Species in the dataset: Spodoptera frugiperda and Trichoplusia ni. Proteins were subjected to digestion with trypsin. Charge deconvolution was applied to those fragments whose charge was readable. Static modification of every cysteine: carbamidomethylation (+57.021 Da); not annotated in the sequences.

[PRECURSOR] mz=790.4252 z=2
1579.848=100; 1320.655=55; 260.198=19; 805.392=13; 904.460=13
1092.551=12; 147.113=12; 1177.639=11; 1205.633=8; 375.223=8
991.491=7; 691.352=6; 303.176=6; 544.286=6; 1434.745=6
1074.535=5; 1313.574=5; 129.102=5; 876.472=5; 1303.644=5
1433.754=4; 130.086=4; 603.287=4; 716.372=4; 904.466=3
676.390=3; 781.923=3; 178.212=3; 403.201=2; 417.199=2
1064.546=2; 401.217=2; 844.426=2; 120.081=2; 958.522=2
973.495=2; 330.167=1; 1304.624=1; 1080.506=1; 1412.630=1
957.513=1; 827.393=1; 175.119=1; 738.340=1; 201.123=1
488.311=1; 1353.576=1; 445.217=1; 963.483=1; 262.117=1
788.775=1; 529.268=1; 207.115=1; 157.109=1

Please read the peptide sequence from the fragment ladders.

For the precursor at m/z 790.4252 in charge state 2+, the neutral mass is 1578.836 Da.

From the C-terminus, the y series, with water plus one proton (19.018) as its origin:
y1 147.113: +128.095 = K
y2 260.198: +113.085 = L/I
y3 375.223: +115.025 = D
y4 488.311: +113.088 = L/I
y6 676.390: +188.079 = a gap consistent with G + M, or S + T
Step from the final y ion to the whole peptide (MH+): 903.45 = an unresolved gap

From the N-terminus, the b series, with one proton (1.007) as its origin:
b 445.217: +444.210 = an unresolved gap
b 544.286: +99.069 = V
b 691.352: +147.066 = F
b 805.392: +114.040 = N
b 904.466: +99.074 = V
b 991.491: +87.025 = S
b 1092.551: +101.060 = T
b 1205.633: +113.082 = L/I
b 1320.655: +115.022 = D
b 1433.754: +113.099 = L/I
MH+ - H2O - last b ion: 128.08 = K

Reading, N- to C-terminus: <444.210>VFNVSTLDLK (unresolved stretches are given as masses). Mass does not tell L from I, so L stands for either.

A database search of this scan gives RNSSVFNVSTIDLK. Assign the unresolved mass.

Gap 444.210 -> RNSS (444.208)
The peptide's calculated mass is 1578.837 Da.

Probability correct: 0.99
What each peak is:
* 147.113 = y1
* 260.198 = y2
* 375.223 = y3
* 488.311 = y4
* 676.390 = y6
* 445.217 = b4
* 544.286 = b5
* 691.352 = b6
* 805.392 = b7
* 403.201 = b7^2
* 904.466 = b8
* 991.491 = b9
* 1092.551 = b10
* 1205.633 = b11
* 1320.655 = b12
* 1433.754 = b13
* 129.102 = y1-H2O
* 130.086 = y1-NH3
* 973.495 = b9-H2O
* 1074.535 = b10-H2O
* 1303.644 = b12-NH3
* 876.472 = a8
* 1064.546 = a10
* 1177.639 = a11
* 781.923 = precursor-NH3^2
* 1579.848 = precursor
* 262.117 = int. FN
* 330.167 = int. TID
* 417.199 = int. STID
* 120.081 = Imm-F